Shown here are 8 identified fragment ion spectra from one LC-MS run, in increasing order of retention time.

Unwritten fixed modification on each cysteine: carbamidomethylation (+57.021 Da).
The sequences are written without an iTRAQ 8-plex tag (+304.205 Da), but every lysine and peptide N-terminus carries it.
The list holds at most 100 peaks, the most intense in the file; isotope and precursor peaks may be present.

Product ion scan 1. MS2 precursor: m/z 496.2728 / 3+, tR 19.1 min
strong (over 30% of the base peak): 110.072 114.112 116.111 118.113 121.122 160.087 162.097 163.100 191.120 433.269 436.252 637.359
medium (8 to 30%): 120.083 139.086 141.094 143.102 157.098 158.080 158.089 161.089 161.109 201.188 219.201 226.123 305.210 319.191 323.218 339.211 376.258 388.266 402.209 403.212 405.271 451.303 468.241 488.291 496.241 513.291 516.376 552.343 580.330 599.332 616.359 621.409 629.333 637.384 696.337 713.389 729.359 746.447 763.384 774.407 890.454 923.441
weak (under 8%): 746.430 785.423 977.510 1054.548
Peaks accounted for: 488.29 -> y4, 713.39 -> y6, 1054.55 -> y9, 433.27 -> b1, 580.33 -> b2, 637.36 -> b3, 774.41 -> b4, 158.09 -> y1-17, 890.45 -> y8-17, 405.27 -> a1, 552.34 -> a2, 468.24 -> int PQIE, 110.07 -> imm. H, 305.21 -> cleaved tag, 114.11 -> tag reporter, 116.11 -> tag reporter, 118.11 -> tag reporter, 121.12 -> tag reporter
Peptide: QFGHPQIEAR, fairly high, 95%
Explained intensity: 35%
Precursor neutral mass: 1485.797 Da
Stretches of unproven order: P5-Q6, I7-R10

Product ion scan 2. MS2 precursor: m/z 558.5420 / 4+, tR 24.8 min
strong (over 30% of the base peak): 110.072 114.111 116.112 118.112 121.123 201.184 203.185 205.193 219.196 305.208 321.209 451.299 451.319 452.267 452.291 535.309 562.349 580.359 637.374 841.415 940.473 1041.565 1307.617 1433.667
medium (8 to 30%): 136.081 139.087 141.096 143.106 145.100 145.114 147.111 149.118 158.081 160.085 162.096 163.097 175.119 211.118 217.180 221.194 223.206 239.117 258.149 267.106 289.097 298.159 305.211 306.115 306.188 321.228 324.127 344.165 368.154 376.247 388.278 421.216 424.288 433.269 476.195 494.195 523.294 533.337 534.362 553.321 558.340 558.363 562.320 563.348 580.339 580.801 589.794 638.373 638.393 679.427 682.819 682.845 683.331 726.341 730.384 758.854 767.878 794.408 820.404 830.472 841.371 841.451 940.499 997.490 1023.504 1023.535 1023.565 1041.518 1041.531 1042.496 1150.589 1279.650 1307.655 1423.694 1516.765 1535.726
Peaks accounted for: 451.32 -> y1, 580.36 -> y2, 679.43 -> y3, 553.32 -> b2, 841.42 -> b4, 940.50 -> b5, 1041.53 -> b6, 589.79 -> b7^2, 1307.62 -> b8, 682.85 -> b9^2, 726.34 -> b10^2, 562.35 -> y2-18, 535.31 -> b2-18, 1023.54 -> b6-18, 580.80 -> b7-18^2, 1433.67 -> b10-18, 1535.73 -> b11-17, 767.88 -> b11-18^2, 424.29 -> a1, 324.13 -> int HEG, 368.15 -> int THE, 110.07 -> imm. H, 305.21 -> cleaved tag, 114.11 -> tag reporter, 116.11 -> tag reporter, 118.11 -> tag reporter, 121.12 -> tag reporter, 563.35 -> y2-18+i
Peptide: FTCQVTHEGSTVEK, high, 99%
Explained intensity: 40%
Precursor neutral mass: 2230.139 Da
Stretches of unproven order: F1-T2, C3-Q4

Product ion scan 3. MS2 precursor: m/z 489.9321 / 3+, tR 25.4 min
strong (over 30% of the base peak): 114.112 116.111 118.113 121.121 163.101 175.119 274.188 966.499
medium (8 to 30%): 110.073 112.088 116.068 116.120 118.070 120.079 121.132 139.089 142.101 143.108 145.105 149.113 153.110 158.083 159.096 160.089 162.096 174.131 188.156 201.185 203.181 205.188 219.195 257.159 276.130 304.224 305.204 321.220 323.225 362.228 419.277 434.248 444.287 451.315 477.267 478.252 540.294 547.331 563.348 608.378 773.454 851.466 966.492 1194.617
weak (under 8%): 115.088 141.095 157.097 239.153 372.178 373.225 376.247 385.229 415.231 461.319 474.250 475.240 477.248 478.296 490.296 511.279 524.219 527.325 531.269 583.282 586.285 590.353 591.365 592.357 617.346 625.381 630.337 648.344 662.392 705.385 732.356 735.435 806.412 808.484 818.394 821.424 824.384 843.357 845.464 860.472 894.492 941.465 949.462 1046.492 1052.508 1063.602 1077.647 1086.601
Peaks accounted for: 175.12 -> y1, 274.19 -> y2, 732.36 -> y6, 461.32 -> b1, 608.38 -> b2, 851.47 -> b4, 966.49 -> b5, 540.29 -> b6^2, 1194.62 -> b7, 257.16 -> y2-17, 591.37 -> b2-17, 949.46 -> b5-17, 475.24 -> b5-17^2, 112.09 -> imm. R-17, 114.11 -> tag reporter, 116.11 -> tag reporter, 116.12 -> tag reporter, 118.11 -> tag reporter, 121.12 -> tag reporter
Peptide: RFQDDLDVR, high, 99%
Explained intensity: 36%
Precursor neutral mass: 1466.774 Da
Stretches of unproven order: none

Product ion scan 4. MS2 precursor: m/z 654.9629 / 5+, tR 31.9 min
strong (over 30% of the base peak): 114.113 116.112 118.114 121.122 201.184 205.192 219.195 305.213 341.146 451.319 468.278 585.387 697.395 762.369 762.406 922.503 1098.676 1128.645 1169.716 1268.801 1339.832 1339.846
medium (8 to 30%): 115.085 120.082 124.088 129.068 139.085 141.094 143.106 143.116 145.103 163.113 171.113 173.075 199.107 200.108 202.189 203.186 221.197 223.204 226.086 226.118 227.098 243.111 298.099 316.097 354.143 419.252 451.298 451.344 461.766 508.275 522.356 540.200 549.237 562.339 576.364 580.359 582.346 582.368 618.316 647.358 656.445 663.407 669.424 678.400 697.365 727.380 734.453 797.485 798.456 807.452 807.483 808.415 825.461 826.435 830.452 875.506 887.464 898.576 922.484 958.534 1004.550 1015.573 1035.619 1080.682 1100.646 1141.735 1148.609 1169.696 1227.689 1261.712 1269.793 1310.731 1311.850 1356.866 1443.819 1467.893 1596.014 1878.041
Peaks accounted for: 451.32 -> y1, 582.37 -> y2, 697.40 -> y3, 825.46 -> y4, 922.50 -> y5, 1148.61 -> y7, 898.58 -> b5, 1098.68 -> b7, 1169.72 -> b8, 1268.80 -> b9, 1339.83 -> b10, 1467.89 -> b11, 734.45 -> b11^2, 808.42 -> y4-17, 1080.68 -> b7-18, 576.36 -> b8-18^2, 1878.04 -> b15-17, 1141.74 -> a8, 1311.85 -> a10, 341.15 -> int PQD, 305.21 -> cleaved tag, 114.11 -> tag reporter, 116.11 -> tag reporter, 118.11 -> tag reporter, 121.12 -> tag reporter
Peptide: VLRPQVTAVAQQNQGEVPEPQDMK, high, 99%
Explained intensity: 42%
Precursor neutral mass: 3269.778 Da
Stretches of unproven order: V1-Q5, V6-T7, Q12-V17, P18-E19

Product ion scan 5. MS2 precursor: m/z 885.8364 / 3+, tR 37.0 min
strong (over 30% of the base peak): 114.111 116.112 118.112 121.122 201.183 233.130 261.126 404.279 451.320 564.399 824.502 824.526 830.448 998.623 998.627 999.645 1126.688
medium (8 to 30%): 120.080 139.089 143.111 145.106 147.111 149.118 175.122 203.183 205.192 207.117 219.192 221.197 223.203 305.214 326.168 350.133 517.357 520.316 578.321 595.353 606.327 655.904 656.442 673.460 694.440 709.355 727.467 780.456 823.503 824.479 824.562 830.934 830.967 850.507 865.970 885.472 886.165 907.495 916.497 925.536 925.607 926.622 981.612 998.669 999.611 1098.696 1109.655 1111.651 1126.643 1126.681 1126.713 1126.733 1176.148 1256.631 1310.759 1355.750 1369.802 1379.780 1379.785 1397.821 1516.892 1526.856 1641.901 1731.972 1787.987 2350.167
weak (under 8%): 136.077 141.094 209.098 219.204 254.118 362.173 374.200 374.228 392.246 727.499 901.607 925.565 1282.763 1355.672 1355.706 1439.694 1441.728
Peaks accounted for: 451.32 -> y1, 564.40 -> y2, 727.47 -> y3, 824.53 -> y4, 925.57 -> y5, 1111.65 -> y7, 404.28 -> b1, 517.36 -> b2, 673.46 -> b3, 998.63 -> b6, 1126.69 -> b7, 1310.76 -> b9, 1397.82 -> b10, 830.45 -> b12^2, 865.97 -> b13^2, 916.50 -> b14^2, 656.44 -> b3-17, 981.61 -> b6-17, 1109.66 -> b7-17, 1379.79 -> b10-18, 1526.86 -> b11-18, 1641.90 -> b12-18, 907.50 -> b14-18^2, 1098.70 -> a7, 1369.80 -> a10, 326.17 -> int PLD, 350.13 -> int SFD, 136.08 -> imm. Y, 305.21 -> cleaved tag, 114.11 -> tag reporter, 116.11 -> tag reporter, 118.11 -> tag reporter, 121.12 -> tag reporter
Peptide: VIRPLDQPSSFDATPYIK, high, 99%
Explained intensity: 49%
Precursor neutral mass: 2654.487 Da
Stretches of unproven order: P4-D6, P8-S9

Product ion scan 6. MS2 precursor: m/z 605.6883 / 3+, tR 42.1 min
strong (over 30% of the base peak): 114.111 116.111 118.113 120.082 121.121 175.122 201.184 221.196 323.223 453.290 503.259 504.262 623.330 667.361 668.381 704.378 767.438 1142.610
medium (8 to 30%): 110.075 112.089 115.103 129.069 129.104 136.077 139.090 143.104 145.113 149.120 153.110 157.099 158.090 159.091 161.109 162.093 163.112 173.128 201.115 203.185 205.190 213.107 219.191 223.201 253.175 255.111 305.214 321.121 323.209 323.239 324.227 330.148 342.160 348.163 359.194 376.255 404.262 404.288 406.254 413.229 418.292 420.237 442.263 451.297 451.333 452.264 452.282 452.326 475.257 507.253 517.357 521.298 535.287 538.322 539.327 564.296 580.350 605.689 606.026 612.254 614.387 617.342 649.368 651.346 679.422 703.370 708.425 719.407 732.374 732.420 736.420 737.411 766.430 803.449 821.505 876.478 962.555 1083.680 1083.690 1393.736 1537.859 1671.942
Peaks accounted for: 175.12 -> y1, 475.26 -> y4, 732.37 -> y6, 1142.61 -> y10, 404.29 -> b1, 517.36 -> b2, 1083.68 -> b7, 158.09 -> y1-17, 605.69 -> parent^3, 159.09 -> imm. W, 305.21 -> cleaved tag, 114.11 -> tag reporter, 115.10 -> tag reporter, 116.11 -> tag reporter, 118.11 -> tag reporter, 121.12 -> tag reporter, 606.03 -> parent^3+i
Peptide: VLRPALEWAVSNR, fairly high, 90%
Explained intensity: 27%
Precursor neutral mass: 1814.043 Da
Stretches of unproven order: P4-E7, W8-A9, V10-N12

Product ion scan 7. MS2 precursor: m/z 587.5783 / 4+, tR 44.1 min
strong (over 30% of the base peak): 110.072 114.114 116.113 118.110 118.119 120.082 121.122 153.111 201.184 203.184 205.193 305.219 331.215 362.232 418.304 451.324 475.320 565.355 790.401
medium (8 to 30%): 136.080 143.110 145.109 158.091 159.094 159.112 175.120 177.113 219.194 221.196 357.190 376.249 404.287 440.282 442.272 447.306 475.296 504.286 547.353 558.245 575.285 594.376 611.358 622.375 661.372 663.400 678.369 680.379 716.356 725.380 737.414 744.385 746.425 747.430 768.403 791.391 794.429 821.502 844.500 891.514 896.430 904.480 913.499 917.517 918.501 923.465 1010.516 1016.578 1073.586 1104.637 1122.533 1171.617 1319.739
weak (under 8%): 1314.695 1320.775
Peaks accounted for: 175.12 -> y1, 331.22 -> y3, 575.29 -> y5, 504.29 -> y6^2, 611.36 -> y8^2, 1320.78 -> y9, 362.23 -> b1, 475.32 -> b2, 622.38 -> b3, 158.09 -> y1-17, 558.25 -> y5-17, 1010.52 -> b7-17, 114.11 -> tag reporter, 116.11 -> tag reporter, 118.11 -> tag reporter, 118.12 -> tag reporter, 121.12 -> tag reporter
Peptide: GIFNGFSVTLKEDGVR, fairly high, 90%
Explained intensity: 33%
Precursor neutral mass: 2346.284 Da
Stretches of unproven order: N4-S7, T9-L10, E12-D13, G14-V15

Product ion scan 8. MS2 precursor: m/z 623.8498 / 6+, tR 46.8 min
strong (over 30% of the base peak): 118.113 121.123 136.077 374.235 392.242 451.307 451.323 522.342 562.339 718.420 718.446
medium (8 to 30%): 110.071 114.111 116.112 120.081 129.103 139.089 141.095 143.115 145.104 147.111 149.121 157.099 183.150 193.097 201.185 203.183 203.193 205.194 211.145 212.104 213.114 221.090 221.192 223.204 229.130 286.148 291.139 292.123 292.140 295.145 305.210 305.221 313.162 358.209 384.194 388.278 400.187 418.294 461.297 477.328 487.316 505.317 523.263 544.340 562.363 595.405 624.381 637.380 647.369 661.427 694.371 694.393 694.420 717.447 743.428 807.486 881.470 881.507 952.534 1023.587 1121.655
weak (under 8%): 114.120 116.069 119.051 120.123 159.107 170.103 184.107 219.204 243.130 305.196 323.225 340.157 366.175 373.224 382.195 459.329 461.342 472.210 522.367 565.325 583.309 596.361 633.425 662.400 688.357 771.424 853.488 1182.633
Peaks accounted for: 451.32 -> y1, 637.38 -> y3, 694.39 -> y4, 807.49 -> y5, 392.24 -> b1, 562.34 -> b3, 661.43 -> b4, 718.45 -> b5, 881.51 -> b6, 952.53 -> b7, 1023.59 -> b8, 487.32 -> b2-18, 544.34 -> b3-18, 477.33 -> a2, 633.43 -> a4, 358.21 -> int PIF, 136.08 -> imm. Y, 305.21 -> cleaved tag, 114.11 -> tag reporter, 114.12 -> tag reporter, 116.11 -> tag reporter, 118.11 -> tag reporter, 120.12 -> tag reporter
Peptide: SLGVGYAAVDNPIFYKPNTAMLLGDAK, fairly high, 90%
Explained intensity: 36%
Precursor neutral mass: 3737.055 Da
Stretches of unproven order: L2-G3, V9-L22, D25-A26

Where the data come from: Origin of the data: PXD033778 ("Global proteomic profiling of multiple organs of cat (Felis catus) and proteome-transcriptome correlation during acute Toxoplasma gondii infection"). Material from Felis catus was analysed. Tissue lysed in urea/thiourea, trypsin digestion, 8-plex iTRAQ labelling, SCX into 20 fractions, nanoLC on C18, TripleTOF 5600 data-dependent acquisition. Sample conditions: time: 7 days post-infection. Digestion was done with trypsin. The instrument used was TripleTOF 5600.